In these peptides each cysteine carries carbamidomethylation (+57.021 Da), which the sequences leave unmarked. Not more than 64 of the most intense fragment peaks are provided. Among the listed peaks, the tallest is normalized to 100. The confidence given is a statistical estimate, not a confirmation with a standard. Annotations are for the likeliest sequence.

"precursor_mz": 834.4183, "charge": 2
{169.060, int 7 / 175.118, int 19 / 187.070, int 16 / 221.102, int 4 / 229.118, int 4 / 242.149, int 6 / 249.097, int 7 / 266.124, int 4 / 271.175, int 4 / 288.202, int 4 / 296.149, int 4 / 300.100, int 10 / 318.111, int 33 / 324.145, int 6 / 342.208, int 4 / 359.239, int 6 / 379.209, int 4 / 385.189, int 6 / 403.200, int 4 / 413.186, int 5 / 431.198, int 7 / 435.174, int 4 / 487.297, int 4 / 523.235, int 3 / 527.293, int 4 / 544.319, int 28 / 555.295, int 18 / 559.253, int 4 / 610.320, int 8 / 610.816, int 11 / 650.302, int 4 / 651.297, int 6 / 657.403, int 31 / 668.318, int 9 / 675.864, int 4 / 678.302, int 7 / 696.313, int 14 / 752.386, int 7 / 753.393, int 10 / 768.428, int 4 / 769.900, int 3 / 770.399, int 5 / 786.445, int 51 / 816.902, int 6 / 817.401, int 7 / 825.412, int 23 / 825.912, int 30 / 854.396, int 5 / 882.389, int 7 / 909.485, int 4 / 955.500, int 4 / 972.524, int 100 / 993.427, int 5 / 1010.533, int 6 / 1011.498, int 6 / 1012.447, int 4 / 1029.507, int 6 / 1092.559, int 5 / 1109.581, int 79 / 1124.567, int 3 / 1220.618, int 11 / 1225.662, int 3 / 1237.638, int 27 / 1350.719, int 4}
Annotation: y8 (972.52), y9 (1109.58), y7 (786.45), b3 (318.11), y6 (657.40), p-H2O²⁺+i (825.91), y5 (544.32), y10 (1237.64), p-H2O²⁺ (825.41), y1 (175.12), y9²⁺ (555.30), b2 (187.07), b6 (696.31), y10-NH3²⁺ (610.82), y10-NH3 (1220.62), b3-H2O (300.10), a6 (668.32), y10-H2O²⁺ (610.32), b7 (882.39), b4 (431.20), b6-H2O (678.30), b2-H2O (169.06), int HW (324.15), int LQ (242.15), y3 (359.24), y9-NH3 (1092.56), a7 (854.40), y13²⁺+i (770.40), b8-H2O (993.43), b4-H2O (413.19), int HW-CO (296.15), y11 (1350.72), y5-NH3 (527.29), y8-NH3 (955.50), y2-NH3 (271.18), int QH (266.12), int LQH (379.21), y4 (487.30), y7-H2O (768.43), a4 (403.20), b5 (559.25), y11²⁺ (675.86), y2 (288.20), y3-NH3 (342.21), y13²⁺ (769.90)
Leading candidate: EGMLQHWELGQALR (very strong)
PTMs: none; Elemental formula: C73H114N22O21S; Theoretical neutral mass: 1666.8250 Da; Precursor error: -1.7 ppm; Cleavages seen: 13 of 13; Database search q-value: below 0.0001; Protein: Lysosomal acid phosphatase (ACP2, P11117); Precursor neutral mass: 1666.822 Da; Stretches of unproven order: none

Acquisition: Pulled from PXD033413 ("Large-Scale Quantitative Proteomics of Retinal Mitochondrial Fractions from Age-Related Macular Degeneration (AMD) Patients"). Species: Homo sapiens. Proteolysis was carried out with trypsin. Mass spectrometer used: Orbitrap Fusion Lumos.